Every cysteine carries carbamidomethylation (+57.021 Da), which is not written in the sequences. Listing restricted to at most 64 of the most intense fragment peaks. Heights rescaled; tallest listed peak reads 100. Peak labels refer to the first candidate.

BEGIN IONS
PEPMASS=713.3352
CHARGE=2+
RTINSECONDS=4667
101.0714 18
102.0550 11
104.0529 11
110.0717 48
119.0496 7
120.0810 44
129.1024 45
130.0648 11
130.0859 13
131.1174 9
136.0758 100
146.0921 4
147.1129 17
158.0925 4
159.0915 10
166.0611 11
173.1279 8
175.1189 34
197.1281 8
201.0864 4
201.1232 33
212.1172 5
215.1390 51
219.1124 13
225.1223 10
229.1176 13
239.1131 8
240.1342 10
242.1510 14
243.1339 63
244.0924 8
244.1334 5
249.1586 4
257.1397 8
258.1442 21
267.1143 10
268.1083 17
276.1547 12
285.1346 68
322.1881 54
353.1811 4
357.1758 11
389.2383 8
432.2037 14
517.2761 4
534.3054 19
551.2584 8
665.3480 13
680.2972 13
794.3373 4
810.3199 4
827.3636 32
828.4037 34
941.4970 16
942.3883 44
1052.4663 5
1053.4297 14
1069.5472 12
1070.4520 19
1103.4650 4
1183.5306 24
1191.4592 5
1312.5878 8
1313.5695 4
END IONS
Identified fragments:
175.1189 y1
322.1881 y2
551.2584 y4
680.2972 y5
827.3636 y6
942.3883 y7
1070.4520 y8
1183.5306 y9
1312.5878 y10
243.1339 b2
158.0925 y1-NH3
1053.4297 y8-NH3
225.1223 b2-H2O
215.1390 a2
357.1758 internal LQD
101.0714 immonium Q
102.0550 immonium E
120.0810 immonium F
Potential peptides:
* IELQDFENDFR (confidence 0.99)
Calculated mass: 1424.6572 Da; Backbone bonds with an ion: 9 of 10; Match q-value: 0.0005; Protein match: Fibrinogen C-terminal domain-containing protein (DPMN_134022, A0A9D4JBJ8); Position in protein: 115-125; Precursor neutral mass: 1424.656 Da; Residues the ladder does not order: N8-D9

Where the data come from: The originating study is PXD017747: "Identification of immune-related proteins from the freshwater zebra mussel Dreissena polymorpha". The sample originates from Dreissena polymorpha. The proteins had been digested by trypsin. The experiment used Q Exactive HF as its mass spectrometer.